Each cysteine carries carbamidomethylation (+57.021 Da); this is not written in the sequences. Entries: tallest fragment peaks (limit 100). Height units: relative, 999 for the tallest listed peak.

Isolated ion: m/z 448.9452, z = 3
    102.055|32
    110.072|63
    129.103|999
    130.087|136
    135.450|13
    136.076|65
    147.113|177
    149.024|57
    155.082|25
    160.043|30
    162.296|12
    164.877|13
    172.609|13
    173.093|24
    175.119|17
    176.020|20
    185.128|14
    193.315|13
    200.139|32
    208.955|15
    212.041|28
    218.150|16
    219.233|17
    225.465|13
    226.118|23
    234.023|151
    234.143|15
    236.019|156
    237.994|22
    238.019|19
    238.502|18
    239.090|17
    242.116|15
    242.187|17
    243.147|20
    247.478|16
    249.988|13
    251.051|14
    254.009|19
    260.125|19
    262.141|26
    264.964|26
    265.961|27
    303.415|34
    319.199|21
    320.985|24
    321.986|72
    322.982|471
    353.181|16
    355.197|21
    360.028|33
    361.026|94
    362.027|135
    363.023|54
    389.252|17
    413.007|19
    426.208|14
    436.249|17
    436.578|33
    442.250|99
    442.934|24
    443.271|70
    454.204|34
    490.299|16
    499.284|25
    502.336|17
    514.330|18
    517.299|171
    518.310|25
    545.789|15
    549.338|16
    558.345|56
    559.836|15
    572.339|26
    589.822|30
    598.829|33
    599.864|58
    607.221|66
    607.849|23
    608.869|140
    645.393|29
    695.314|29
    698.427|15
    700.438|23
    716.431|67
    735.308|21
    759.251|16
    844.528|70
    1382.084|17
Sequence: KTGTIKAKPTTAK
Estimated probability: 0.99
Modifications: none
Theoretical neutral mass: 1343.8136 Da
Backbone bonds with an ion: 9 of 12
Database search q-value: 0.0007
Observed mass: 1343.814 Da
Order not fixed by the main ion series: G3-I5, P9-T10
Peak labels:
y1 147.113
y2 218.150
y3 319.199
y5 517.299
y6 645.393
y7 716.431
y8 844.528
y11++ 558.345
y12++ 608.869
b7 700.438
b12++ 599.864
y1-H2O 129.103
y1-NH3 130.087
y2-H2O 200.139
y5-H2O 499.284
y7-H2O 698.427
y11-H2O++ 549.338
prec-NH3+++ 443.271
int TGT-H2O 242.116
int TGT 260.125

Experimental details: The specimen is from Drosophila virilis. Conditions of this sample: treatment: FLAG pull-down of MSL2vir-FLAG; extract: anti-FLAG affinity purification, on-bead tryptic digest. Peptides were generated by digestion with trypsin. Measured on Q Exactive HF (HCD).